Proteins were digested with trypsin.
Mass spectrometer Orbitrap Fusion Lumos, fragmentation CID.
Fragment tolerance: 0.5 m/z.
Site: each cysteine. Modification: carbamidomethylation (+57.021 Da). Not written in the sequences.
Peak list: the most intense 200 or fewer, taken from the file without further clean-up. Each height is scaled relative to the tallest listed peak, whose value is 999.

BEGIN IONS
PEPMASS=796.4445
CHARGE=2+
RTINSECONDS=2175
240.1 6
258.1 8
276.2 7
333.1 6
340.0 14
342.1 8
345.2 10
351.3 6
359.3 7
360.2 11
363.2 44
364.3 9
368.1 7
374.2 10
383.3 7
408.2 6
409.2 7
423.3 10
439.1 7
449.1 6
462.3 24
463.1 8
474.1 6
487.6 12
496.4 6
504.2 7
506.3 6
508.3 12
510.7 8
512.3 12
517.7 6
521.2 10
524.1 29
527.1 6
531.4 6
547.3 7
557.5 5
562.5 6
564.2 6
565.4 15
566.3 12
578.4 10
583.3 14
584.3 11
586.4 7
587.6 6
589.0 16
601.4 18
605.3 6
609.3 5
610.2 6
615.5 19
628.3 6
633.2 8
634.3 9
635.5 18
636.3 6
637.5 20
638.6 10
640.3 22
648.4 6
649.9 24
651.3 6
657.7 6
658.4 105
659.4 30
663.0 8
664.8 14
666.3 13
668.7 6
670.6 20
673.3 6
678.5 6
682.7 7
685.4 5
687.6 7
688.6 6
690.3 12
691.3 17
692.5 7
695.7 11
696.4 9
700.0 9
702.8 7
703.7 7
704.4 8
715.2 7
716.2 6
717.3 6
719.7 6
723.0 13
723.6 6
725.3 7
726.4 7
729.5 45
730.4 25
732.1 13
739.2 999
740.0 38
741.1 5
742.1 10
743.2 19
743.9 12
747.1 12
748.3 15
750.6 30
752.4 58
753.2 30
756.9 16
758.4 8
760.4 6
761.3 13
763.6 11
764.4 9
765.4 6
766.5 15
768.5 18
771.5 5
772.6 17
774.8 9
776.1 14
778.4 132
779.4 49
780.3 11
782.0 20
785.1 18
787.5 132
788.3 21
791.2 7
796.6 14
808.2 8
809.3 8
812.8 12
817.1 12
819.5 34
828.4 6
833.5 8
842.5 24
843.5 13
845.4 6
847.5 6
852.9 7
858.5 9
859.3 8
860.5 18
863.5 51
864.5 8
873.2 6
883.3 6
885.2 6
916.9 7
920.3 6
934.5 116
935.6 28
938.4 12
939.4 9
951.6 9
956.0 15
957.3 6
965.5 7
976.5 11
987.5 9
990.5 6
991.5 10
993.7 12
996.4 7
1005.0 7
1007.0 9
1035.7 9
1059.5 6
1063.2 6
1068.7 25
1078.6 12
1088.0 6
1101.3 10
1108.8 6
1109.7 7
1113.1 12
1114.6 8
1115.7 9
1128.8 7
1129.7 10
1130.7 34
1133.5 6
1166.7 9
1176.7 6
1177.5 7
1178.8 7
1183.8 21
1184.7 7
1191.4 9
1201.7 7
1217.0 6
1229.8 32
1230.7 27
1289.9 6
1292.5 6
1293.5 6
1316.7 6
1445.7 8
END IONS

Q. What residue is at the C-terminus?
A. Lysine, i.e. K.

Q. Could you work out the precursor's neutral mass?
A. That works out to 1590.874 Da: (m/z − 1.00728) × 2.

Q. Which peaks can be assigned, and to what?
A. 363.2 (y_3 +SEK); 462.3 (y_4 +V); 658.4 (y_6 +PV); 729.5 (y_7 +A); 842.5 (y_8 +L); 1068.7 (y_10 +II); 1183.8 (y_11 +D); 670.6 (y_12^2 +R); 739.2 (y_13^2 +H); 524.1 (b_4); 863.5 (b_7 +IIL); 934.5 (b_8 +A); 1130.7 (b_10 +PV); 1229.8 (b_11 +V); 640.3 (y_6-H2O); 787.5 (parent-H2O^2); 364.3 (y_3 13C); 463.1 (y_4 13C); 659.4 (y_6 13C); 730.4 (y_7 13C); 843.5 (y_8 13C); 864.5 (b_7 13C); 935.6 (b_8 13C); 1184.7 (y_11 13C); 1230.7 (b_11 13C)

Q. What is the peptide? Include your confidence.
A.
* DHRDIILAPVVSEK | firm, 99%

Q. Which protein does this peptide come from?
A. Large ribosomal subunit protein uL23 (rplW, U1ETM8), residues 8 to 21.